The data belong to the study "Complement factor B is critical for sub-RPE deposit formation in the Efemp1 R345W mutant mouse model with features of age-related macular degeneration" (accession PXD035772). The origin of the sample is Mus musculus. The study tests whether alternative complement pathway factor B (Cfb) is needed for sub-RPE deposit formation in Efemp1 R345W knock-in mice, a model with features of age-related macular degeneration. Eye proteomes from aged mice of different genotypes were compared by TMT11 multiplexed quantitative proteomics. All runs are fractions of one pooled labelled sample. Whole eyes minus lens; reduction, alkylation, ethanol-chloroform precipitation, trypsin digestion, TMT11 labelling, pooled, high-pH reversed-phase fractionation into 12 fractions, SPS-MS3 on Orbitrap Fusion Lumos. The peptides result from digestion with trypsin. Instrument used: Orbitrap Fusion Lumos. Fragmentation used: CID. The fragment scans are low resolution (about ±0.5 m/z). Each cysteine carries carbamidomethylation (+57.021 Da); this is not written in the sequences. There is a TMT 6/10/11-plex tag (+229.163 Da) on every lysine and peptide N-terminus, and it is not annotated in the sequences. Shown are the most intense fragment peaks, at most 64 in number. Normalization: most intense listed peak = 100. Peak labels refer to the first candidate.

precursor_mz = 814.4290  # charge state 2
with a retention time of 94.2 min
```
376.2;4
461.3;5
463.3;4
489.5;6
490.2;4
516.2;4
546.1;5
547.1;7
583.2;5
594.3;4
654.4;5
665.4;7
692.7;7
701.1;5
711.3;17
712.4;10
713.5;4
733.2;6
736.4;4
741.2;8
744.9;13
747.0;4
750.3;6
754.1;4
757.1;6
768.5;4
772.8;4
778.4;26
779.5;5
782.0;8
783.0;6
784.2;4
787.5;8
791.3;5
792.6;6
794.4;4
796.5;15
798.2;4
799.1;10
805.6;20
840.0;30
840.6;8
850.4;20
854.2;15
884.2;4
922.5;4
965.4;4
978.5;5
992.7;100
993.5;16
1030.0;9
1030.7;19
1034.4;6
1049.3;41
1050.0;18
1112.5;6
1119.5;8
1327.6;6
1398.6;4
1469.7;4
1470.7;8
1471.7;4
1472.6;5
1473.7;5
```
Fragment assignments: 376.2 is y1+ | 463.3 is y2+ | 516.2 is b4+ | 594.3 is y3+ | 665.4 is y4+ | 736.4 is y5+ | 778.4 is b6+ | 779.5 is b6+ isotope | 805.6 is parent-H2O++ | 850.4 is y6+ | 965.4 is y7+ | 1034.4 is b9+ | 1112.5 is y8+ | 1327.6 is y11+
Proposed sequence: ASGAFDNAAMSK - highly likely
Theoretical neutral mass: 1626.8441 Da
Precursor error: -0.4 ppm
Share of listed intensity explained: 19%
Bond coverage: 9 of 11
From protein: Sodium-dependent phosphate transport protein 2B (Slc34a2, Q9DBP0)
Observed mass: 1626.843 Da
Stretches of unproven order: S2-A4